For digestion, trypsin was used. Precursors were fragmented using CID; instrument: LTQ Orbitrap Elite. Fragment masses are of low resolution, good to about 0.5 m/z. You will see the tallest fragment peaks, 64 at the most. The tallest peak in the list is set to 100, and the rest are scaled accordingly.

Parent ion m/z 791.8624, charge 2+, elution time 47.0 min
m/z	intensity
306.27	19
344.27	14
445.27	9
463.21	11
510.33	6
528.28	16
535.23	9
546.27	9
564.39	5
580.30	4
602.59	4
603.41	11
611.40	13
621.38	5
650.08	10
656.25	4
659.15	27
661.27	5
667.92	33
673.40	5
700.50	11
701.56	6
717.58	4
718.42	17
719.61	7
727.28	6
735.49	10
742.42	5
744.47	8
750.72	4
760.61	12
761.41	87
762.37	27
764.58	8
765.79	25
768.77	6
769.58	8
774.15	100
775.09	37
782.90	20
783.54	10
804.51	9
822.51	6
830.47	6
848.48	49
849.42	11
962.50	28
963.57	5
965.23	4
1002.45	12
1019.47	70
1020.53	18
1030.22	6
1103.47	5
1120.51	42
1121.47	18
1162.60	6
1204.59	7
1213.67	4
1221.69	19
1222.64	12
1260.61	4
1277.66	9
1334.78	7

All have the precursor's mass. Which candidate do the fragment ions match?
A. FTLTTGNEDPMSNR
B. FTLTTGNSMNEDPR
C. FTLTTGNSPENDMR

C (FTLTTGNSPENDMR). Matched b and y fragment ions: 15 for A, 16 for B and 20 for C.

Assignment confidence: 99%
Fragment annotation: 761.41 is y6 | 1019.47 is y9 | 848.48 is y7 | 1120.51 is y10 | 667.92 is y12^2 | 962.50 is y8 | 762.37 is y6 M+1 | 782.90 is prec-H2O^2 | 1221.69 is y11 | 306.27 is y2 | 1020.53 is y9 M+1 | 1121.47 is y10 M+1 | 718.42 is b7-NH3 or y13^2 | 344.27 is b3-H2O | 611.40 is y11^2 | 1222.64 is y11 M+1 | 1002.45 is y9-NH3 | 849.42 is y7 M+1 | 603.41 is b6-H2O | 463.21 is b4 | 735.49 is b7 | 546.27 is b5-H2O | 1277.66 is b12 | 804.51 is b8-H2O | 445.27 is b4-H2O | 535.23 is y4 | 744.47 is y6-NH3 | 1204.59 is y11-NH3 | 1334.78 is y12 | 830.47 is y7-H2O | 510.33 is y9^2 | 1162.60 is b11 | 822.51 is b8 | 564.39 is b5 | 621.38 is b6 | 1103.47 is y10-NH3 | 963.57 is y8 M+1 | 1260.61 is b12-NH3 | 717.58 is b7-H2O